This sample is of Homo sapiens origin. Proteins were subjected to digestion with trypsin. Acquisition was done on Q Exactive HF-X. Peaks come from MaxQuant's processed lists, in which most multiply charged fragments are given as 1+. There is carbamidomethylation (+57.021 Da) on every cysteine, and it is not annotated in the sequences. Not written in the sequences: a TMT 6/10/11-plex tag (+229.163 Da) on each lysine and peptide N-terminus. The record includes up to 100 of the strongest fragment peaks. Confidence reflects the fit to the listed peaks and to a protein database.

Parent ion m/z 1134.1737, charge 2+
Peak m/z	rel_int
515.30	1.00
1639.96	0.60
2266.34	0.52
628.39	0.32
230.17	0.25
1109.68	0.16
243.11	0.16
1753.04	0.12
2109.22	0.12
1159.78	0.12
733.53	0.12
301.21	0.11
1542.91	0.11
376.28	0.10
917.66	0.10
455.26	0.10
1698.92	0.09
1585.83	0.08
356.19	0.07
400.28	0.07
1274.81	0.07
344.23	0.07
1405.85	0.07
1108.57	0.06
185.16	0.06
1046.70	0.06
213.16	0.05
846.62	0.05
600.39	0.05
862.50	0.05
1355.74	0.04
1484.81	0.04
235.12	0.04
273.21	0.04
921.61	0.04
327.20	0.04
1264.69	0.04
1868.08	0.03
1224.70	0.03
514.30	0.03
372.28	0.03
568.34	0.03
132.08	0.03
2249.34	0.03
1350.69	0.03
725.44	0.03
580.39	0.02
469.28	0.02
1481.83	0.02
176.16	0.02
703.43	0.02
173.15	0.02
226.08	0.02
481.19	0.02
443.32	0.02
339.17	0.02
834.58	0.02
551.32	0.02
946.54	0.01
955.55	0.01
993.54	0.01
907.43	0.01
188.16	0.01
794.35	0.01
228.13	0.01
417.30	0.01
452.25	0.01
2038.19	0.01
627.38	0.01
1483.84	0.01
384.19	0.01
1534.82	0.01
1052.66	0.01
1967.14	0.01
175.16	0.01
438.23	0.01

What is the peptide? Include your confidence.
AVDIPHMDIEALKK 99%

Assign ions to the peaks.
230.17 → tag ion
235.12 → internal-PH
273.21 → a1
301.21 → b1
372.28 → a2
376.28 → y1
400.28 → b2
481.19 → internal-PHMD
515.30 → b3
600.39 → a4
628.39 → b4
703.43 → y8++
725.44 → b5
733.53 → y2
846.62 → y3
862.50 → b6
917.66 → y4
946.54 → b13++
993.54 → b7
1046.70 → y5
1108.57 → b8
1159.78 → y6
1274.81 → y7
1350.69 → b10
1405.85 → y8
1534.82 → b12
1542.91 → y9
1639.96 → y10
1753.04 → y11
1868.08 → y12
1967.14 → y13